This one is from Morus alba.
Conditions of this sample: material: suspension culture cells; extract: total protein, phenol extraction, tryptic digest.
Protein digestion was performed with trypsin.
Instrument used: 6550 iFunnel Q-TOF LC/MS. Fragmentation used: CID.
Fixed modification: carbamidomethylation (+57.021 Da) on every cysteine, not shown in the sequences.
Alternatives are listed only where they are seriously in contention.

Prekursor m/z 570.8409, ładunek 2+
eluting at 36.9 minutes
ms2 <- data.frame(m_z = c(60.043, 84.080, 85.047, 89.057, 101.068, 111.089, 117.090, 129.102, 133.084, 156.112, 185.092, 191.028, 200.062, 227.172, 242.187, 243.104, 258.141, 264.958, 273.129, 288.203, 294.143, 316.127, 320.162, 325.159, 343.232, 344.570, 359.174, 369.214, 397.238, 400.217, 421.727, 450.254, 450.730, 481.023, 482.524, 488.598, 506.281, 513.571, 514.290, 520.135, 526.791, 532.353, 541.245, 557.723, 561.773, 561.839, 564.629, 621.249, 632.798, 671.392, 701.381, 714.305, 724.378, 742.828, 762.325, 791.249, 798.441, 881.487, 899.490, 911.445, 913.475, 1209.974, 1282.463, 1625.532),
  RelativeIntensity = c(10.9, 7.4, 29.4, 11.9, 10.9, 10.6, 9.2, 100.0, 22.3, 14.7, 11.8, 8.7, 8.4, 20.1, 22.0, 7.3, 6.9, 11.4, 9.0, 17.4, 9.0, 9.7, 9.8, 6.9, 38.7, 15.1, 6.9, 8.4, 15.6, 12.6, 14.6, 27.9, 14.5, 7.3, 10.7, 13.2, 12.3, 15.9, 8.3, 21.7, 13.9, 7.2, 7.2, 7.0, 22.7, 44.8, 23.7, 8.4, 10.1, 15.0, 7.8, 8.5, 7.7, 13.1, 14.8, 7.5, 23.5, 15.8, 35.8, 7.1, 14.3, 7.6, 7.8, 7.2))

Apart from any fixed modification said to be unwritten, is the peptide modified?
None.

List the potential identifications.
LKTPVENALR (95%)

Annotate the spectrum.
84.080 (Imm-K-17), 242.187 (b2), 288.203 (y2), 343.232 (b3), 450.254 (y8^2), 514.290 (y9^2), 561.839 (precursor-18^2), 701.381 (y6), 798.441 (y7), 881.487 (y8-18), 899.490 (y8)

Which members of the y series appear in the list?
y2, y6, y7, y8 and y9.

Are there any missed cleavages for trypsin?
The peptide has 1, after K2.

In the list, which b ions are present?
b2 and b3.